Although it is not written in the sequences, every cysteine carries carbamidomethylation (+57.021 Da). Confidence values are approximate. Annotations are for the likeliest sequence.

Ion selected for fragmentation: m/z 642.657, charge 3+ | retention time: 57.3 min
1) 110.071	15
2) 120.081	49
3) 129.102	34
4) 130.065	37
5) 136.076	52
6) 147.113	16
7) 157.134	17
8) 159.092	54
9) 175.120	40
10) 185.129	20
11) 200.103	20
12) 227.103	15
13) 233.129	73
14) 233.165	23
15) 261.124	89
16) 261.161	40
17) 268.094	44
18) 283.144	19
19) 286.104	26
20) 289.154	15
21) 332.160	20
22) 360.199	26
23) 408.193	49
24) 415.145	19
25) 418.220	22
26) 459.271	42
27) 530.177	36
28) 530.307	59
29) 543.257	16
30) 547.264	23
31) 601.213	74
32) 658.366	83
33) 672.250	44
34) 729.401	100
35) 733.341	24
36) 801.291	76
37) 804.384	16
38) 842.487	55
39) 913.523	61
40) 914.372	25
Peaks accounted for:
175.120: y1
360.199: y3
459.271: y4
530.307: y5
658.366: y6
729.401: y7
842.487: y8
913.523: y9
286.104: b2
415.145: b3
530.177: b4
601.213: b5
672.250: b6
801.291: b7
914.372: b8
268.094: b2-18
157.134: AL-28 internal
185.129: AL internal
200.103: AQ internal
Putative IDs: {"[Acetyl]-NEEDAAELVALAQAVNAR": "near certain, 99%"}
Modified residues: acetylation on the N-terminus
Chemical formula: C80H132N24O31
Theoretical neutral mass: 1924.9490 Da
Explained intensity: 55%
Bonds covered: 15 of 17
Source protein: Ubiquitin-like modifier-activating enzyme 1 (UBA1, P22314)
Order not shown by the fragments: N1-E2, N16-A17

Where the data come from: The sample under study is from Homo sapiens. Experimental condition: material: ejaculated spermatozoa. Enzyme: trypsin. The method of fragmentation was HCD.